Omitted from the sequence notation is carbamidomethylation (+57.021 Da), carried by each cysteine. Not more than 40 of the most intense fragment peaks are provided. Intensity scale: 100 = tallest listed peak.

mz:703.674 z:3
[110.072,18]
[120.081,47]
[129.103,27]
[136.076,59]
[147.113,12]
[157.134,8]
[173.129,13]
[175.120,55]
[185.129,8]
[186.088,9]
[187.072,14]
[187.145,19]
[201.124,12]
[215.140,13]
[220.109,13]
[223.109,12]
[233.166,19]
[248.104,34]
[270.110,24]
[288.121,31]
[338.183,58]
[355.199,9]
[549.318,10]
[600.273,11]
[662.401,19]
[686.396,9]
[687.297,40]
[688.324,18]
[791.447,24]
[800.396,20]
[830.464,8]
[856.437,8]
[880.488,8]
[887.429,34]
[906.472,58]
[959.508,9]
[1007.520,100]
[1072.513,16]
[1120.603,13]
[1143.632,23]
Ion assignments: {"175.120": "y1", "338.183": "y2", "800.396": "y6", "887.429": "y7", "1072.513": "y9", "856.437": "b8-H2O", "233.166": "a2", "120.081": "F immonium", "136.076": "Y immonium"}
Top candidate: FLGNQQVSYGQSLSFDYR (90%)
PTMs: none
Elemental formula: C95H137N25O30
Backbone bonds with an ion: 5 of 17
Source protein: Laminin subunit gamma-2 (LAMC2, Q13753)
Protein positions: 257-274
Organism: Homo sapiens

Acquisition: Organism: Homo sapiens. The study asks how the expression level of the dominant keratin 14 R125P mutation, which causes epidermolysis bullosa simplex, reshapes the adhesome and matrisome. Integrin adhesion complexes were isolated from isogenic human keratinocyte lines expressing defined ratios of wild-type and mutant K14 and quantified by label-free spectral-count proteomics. The sample: material: integrin adhesion complexes from keratinocytes; time: 72 h culture; extract: DTBP-crosslinked integrin adhesion complex isolation, in-gel trypsin digestion. Protein digestion was performed with trypsin. MS instrument: Q Exactive HF.